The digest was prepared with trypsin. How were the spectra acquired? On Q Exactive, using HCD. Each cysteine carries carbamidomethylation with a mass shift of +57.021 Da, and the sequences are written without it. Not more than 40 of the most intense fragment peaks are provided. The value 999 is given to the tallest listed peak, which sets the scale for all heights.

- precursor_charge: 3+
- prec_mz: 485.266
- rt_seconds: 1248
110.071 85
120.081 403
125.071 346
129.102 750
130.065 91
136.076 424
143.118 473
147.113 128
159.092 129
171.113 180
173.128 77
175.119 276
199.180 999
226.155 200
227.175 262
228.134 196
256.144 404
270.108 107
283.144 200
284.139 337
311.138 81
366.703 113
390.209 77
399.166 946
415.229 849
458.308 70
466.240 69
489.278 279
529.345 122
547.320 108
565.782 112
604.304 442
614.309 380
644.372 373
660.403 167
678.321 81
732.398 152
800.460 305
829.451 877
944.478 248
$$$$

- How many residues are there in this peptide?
  12 residues.

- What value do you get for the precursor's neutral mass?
  1452.776 Da, obtained as 3 × (m/z − 1.00728).

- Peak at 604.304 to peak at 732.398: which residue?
  Measured gap 128.094 versus residue mass 128.095: a match to lysine (K).

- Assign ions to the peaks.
  175.119 y1+ +R
390.209 y3+ +NT
489.278 y4+ +V
604.304 y5+ +D
732.398 y6+ +K
366.703 y6++
829.451 y7+ +P
415.229 y7++
944.478 y8+ +D
565.782 y9++ +W
614.309 y10++ +P
227.175 b2+ +IL
199.180 a2+
226.155 int(PK)
256.144 int(PW-CO)
284.139 int(PW)
399.166 int(PWD)
159.092 imm. W

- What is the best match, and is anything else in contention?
  * ILPWDPKDVNTR [99%]

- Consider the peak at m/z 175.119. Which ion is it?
  At m/z 175.119 the ion is y1+, which denotes the last residue (R), charge 1+.

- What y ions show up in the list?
  y1, y3, y4, y5, y6, y7, y8, y9 and y10.

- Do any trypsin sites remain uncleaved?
  Number missed: 1, directly after K7.